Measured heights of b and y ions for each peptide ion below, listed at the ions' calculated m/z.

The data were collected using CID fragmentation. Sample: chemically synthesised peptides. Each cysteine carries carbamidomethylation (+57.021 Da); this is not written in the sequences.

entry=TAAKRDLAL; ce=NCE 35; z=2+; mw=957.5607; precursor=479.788
ProductMz | int | Ion
----- | ----- | -----
173.092 | 32 | b_2+
203.139 | 8 | y_2+
244.129 | 7 | b_3+
316.223 | 5 | y_3+
322.180 | 6 | b_6++
358.227 | 10 | y_6++
372.224 | 1 | b_4+
378.722 | 16 | b_7++
393.745 | 100 | y_7++
414.240 | 84 | b_8++
429.264 | 33 | y_8++
528.325 | 6 | b_5+
587.351 | 26 | y_5+
643.352 | 29 | b_6+
715.446 | 21 | y_6+
756.436 | 14 | b_7+
786.483 | 49 | y_7+
827.473 | 12 | b_8+

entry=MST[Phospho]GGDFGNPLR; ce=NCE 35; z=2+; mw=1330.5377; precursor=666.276
ProductMz | int | Ion
----- | ----- | -----
219.080 | 10 | b_2+
288.203 | 6 | y_2+
352.198 | 2 | y_6++
385.256 | 100 | y_3+
400.094 | 21 | b_3+
409.711 | 4 | y_7++
438.222 | 7 | y_8++
457.115 | 11 | b_4+
466.733 | 7 | y_9++
499.299 | 42 | y_4+
514.137 | 9 | b_5+
556.320 | 74 | y_5+
557.240 | 24 | y_10++
600.756 | 25 | y_11++
629.164 | 57 | b_6+
703.389 | 75 | y_6+
776.232 | 14 | b_7+
818.416 | 26 | y_7+
833.254 | 4 | b_8+
875.437 | 26 | y_8+
932.458 | 63 | y_9+
947.296 | 30 | b_9+
1044.349 | 4 | b_10+
1113.472 | 13 | y_10+
1157.433 | 9 | b_11+
1200.505 | 4 | y_11+

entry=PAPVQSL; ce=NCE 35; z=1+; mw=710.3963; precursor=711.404
ProductMz | int | Ion
----- | ----- | -----
266.150 | 2 | b_3+
347.193 | 5 | y_3+
365.218 | 8 | b_4+
493.277 | 16 | b_5+
543.314 | 100 | y_5+
580.309 | 14 | b_6+
614.351 | 4 | y_6+